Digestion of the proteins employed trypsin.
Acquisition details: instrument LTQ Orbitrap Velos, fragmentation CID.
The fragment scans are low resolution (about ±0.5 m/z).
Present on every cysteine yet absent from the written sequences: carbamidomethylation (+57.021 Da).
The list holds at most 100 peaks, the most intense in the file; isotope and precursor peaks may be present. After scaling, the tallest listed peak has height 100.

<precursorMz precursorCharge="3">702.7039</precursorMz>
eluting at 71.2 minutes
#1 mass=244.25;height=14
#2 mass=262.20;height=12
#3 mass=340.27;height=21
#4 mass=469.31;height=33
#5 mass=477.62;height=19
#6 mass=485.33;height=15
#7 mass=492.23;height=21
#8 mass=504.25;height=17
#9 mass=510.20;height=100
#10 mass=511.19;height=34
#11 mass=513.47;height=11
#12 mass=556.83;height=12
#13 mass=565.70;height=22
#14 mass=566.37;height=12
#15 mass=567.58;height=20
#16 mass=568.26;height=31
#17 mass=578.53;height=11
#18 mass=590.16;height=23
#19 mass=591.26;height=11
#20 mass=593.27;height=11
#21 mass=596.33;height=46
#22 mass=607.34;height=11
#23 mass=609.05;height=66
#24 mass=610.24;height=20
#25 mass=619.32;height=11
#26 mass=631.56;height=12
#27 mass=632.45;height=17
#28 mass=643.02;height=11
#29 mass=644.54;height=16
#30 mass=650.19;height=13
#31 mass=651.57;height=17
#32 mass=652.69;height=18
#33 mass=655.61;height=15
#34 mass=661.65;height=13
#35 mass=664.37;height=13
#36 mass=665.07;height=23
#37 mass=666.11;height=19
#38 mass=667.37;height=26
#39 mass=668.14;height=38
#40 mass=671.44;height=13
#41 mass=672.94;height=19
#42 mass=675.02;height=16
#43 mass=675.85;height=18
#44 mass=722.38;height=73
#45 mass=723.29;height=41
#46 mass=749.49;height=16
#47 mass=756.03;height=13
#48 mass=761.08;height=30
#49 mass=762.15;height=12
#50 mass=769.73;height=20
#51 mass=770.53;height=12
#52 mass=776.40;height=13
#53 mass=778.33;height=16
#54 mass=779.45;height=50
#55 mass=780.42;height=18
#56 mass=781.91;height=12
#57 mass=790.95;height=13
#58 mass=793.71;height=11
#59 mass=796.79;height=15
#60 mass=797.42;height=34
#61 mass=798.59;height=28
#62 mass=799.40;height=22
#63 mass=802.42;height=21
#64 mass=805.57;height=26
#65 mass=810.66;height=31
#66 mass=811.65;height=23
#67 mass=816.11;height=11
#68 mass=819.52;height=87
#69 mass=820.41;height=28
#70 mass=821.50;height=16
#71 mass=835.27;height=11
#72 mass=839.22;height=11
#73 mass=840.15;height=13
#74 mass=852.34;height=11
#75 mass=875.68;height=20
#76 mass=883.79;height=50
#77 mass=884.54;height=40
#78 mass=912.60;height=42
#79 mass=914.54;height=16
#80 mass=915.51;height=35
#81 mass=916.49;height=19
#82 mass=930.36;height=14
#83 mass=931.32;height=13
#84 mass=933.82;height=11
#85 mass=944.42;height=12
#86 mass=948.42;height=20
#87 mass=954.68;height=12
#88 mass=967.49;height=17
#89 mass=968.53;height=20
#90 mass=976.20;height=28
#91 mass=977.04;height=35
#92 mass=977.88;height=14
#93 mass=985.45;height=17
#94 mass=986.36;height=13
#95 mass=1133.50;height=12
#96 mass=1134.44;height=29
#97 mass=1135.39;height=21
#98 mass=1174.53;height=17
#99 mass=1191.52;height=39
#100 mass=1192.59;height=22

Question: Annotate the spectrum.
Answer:
340.27 → y3
469.31 → y4
568.26 → y5
948.42 → y8
1134.44 → y9
1191.52 → y10
596.33 → y10++
664.37 → y11++
749.49 → y13++
510.20 → b4
722.38 → b6
779.45 → b7
915.51 → b8
644.54 → b11++
883.79 → b15++
912.60 → b16++
492.23 → b4-H2O
819.52 → b14++ or y7
511.19 → b4 isotope
723.29 → b6 isotope
780.42 → b7 isotope
916.49 → b8 isotope
1135.39 → y9 isotope
1192.59 → y10 isotope

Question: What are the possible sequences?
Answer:
#1 R[Label:13C(6)15N(4)]VEDVLGK[Label:13C(6)15N(2)]GWENHVEGQK[Label:13C(6)15N(2)] - 99%

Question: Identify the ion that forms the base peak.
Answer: The peak at m/z 510.20 is assigned to b4, which represents the first 4 residues (RVED), charge 1+.

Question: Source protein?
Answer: Cytoplasmic dynein 1 heavy chain 1 (DYNC1H1, Q14204), residues 664 to 681.

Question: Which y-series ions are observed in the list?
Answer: y3, y4, y5, y8, y9, y10, y11 and y13.